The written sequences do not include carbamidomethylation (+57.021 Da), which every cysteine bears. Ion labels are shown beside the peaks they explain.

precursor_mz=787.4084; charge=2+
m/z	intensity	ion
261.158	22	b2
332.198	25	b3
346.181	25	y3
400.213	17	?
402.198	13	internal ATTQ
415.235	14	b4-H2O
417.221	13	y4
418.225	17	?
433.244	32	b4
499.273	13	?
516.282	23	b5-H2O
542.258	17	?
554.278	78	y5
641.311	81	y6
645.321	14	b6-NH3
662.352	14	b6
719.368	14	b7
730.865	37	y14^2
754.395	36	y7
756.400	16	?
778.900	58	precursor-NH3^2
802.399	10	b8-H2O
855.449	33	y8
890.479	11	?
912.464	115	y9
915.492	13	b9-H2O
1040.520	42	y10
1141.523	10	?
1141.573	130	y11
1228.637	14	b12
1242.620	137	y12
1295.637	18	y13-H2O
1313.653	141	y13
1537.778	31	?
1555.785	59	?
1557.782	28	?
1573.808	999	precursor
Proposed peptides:
1. IFATTQGTLSHANGR: high
Monoisotopic mass: 1572.8009 Da
Error: +0.9 ppm
Matched intensity: 91%
Bond coverage: 12 of 14
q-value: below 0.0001
Organism: Flavobacterium johnsoniae
Order not shown by the fragments: N13-R15

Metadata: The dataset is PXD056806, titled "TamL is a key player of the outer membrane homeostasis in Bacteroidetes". The sample derives from Flavobacterium johnsoniae. Sample details: medium: CYE medium. For digestion, trypsin was used. Instrument: timsTOF Pro.